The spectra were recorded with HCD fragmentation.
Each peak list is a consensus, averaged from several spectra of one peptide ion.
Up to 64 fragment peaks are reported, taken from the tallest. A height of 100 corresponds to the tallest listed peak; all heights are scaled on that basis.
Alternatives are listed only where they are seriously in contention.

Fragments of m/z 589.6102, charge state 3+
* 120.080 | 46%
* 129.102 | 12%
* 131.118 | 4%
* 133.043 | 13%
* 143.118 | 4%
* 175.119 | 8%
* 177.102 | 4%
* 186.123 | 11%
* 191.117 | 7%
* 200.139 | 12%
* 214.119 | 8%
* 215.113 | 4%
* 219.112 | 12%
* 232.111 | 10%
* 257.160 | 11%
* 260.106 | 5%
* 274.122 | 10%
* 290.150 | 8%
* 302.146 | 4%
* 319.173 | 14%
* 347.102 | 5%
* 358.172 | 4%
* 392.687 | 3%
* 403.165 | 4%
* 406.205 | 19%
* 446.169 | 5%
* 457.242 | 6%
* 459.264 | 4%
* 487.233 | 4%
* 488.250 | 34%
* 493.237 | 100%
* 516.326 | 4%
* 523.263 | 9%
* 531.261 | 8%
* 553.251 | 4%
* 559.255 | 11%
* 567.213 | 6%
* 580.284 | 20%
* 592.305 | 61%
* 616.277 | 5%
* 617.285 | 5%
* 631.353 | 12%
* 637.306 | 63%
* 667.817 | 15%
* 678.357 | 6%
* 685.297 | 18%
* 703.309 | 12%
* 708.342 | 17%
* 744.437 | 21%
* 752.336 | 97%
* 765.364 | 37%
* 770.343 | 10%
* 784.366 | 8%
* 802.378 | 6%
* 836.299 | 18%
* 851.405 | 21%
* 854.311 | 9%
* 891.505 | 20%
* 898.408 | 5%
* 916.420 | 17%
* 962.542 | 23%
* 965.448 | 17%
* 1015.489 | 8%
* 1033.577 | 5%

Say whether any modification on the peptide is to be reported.
Yes: carbamidomethylation on C2 and carbamidomethylation on C11.

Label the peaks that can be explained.
y3 (319.17), y4 (406.21), y5 (493.24), y6 (592.31), y7 (752.34), y8 (851.41), y9 (965.45), b2 (274.12), b3 (403.17), b5 (559.26), b6 (616.28), b7 (703.31), b8 (802.38), b9 (916.42), b10 (1015.49), y2-NH3 (215.11), y3-NH3 (302.15), b7-H2O (685.30), b8-H2O (784.37), b9-H2O (898.41), a5 (531.26), int. VN-CO (186.12), int. VN (214.12), int. VC(+57.02)-CO (232.11), int. VC(+57.02) (260.11), int. C(+57.02)EG (347.10), int. GSVN (358.17), int. C(+57.02)EGV (446.17), imm. C(cam) (133.04)

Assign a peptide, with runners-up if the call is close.
LC(+57.02)EGVGSVNVC(+57.02)VSSSRG (prob. 0.99)

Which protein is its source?
Keratin, type II cuticular Hb5 (KRT85, P78386), residues 434 to 450 (not unique: other genes encoding it, 1).

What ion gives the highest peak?
The ion y5 accounts for m/z 493.237: the last 5 residues (SSSRG), charge 1+.

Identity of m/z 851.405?
For m/z 851.405, the assignment is y8: the last 8 residues (VCVSSSRG), charge 1+.